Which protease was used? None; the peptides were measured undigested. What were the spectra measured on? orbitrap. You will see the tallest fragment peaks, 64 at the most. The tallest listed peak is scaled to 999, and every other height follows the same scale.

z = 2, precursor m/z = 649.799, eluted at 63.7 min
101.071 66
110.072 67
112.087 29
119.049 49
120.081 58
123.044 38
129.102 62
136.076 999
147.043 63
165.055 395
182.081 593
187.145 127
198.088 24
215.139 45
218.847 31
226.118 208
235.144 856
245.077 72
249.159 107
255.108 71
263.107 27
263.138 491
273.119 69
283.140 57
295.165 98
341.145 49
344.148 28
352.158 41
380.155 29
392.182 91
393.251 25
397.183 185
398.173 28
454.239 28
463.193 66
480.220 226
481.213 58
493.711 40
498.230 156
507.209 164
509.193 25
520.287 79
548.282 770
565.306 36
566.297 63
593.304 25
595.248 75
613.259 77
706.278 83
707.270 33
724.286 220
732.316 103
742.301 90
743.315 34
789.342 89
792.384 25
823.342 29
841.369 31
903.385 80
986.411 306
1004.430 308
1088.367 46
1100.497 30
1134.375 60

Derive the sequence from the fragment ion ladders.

Precursor: m/z 649.799; charge: 2+; neutral mass: 1297.583 Da.

Beginning at water plus a proton (19.018), read the y ions from the C-terminus:
y1 182.081: +163.063 = Y
y2 295.165: +113.084 = L/I
y(n) 792.384: +497.219 = an open gap
From the final y ion to the whole peptide (MH+): 506.21 = an open gap

The b ladder begins at 1.007 (a proton) and is read from the N-terminus:
b2 263.138: +262.131 = maybe V + Y; order not shown
b3 392.182: +129.044 = E
b4 507.209: +115.027 = D
b6 732.316: +225.107 = maybe P + Q; order not shown
b7 789.342: +57.026 = G
b8 903.385: +114.043 = N
b9 1004.430: +101.045 = T
From the last b ion up to MH+ less water: 276.15 = maybe L/I + Y; order not shown

What the steps support is [262.131 Da]ED[225.107 Da]GNTLY; they leave the rest open. Read L as L or I.

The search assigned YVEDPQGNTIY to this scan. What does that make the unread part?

The gap of 262.131 is YV, calculated 262.132.
The gap of 225.107 is PQ, calculated 225.111.
Whole peptide: calculated 1297.583 Da, measured 1297.583.

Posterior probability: 99%
Interpreted peaks:
  101.07 immonium Q
  136.08 immonium Y
  182.08 y1
  187.15 internal TI-28
  215.14 internal TI
  226.12 internal PQ
  235.14 a2
  245.08 internal ED
  255.11 internal GNT-18
  263.14 b2
  273.12 internal GNT
  283.14 internal PQG
  295.17 y2
  341.15 internal DPQ
  392.18 b3
  397.18 internal PQGN
  498.23 internal PQGNT
  507.21 b4
  732.32 b6
  789.34 b7
  792.38 y7
  903.39 b8
  986.41 b9-18
  1004.43 b9
  1100.50 b10-17